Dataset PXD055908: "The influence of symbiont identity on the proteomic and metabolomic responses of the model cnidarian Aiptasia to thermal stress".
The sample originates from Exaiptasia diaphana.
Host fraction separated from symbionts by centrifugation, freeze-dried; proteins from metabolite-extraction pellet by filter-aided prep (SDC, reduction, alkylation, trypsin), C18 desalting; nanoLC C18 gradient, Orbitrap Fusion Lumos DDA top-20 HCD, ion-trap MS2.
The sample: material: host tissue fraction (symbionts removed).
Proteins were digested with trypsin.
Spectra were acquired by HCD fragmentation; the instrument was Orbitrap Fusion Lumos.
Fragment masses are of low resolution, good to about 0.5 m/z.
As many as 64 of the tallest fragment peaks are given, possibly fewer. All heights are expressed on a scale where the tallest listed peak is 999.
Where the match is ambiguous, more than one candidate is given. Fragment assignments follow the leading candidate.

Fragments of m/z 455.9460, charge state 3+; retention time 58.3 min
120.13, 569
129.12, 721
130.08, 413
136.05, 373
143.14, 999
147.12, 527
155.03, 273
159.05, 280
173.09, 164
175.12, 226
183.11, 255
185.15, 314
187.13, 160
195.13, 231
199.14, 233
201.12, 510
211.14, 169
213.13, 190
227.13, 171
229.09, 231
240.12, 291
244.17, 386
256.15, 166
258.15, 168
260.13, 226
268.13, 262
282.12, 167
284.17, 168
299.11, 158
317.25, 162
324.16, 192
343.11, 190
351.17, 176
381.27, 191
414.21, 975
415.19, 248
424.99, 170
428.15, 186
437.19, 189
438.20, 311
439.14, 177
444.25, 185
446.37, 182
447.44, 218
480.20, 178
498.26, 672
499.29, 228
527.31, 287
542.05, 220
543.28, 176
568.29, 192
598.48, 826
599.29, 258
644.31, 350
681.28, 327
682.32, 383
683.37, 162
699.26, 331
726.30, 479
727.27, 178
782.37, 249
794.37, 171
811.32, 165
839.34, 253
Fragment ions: 147.12 is y1 +K, 260.13 is y2 +I, 317.25 is y3 +G, 414.21 is y4 +P, 527.31 is y5 +I, 811.32 is y8 +NGI, 542.05 is y10++ +RD, 598.48 is y11++ +L, 284.17 is b2 +(+57.02)-IL, 726.30 is b6, 839.34 is b7 +I, 129.12 is y1-H2O, 143.14 is a1, 256.15 is a2, 415.19 is y4 M+1, 727.27 is b6 M+1
Putative peptide: (+57.02)-ILRDNGIIPGIK
Reliability: favoured, 80%
Other contenders: none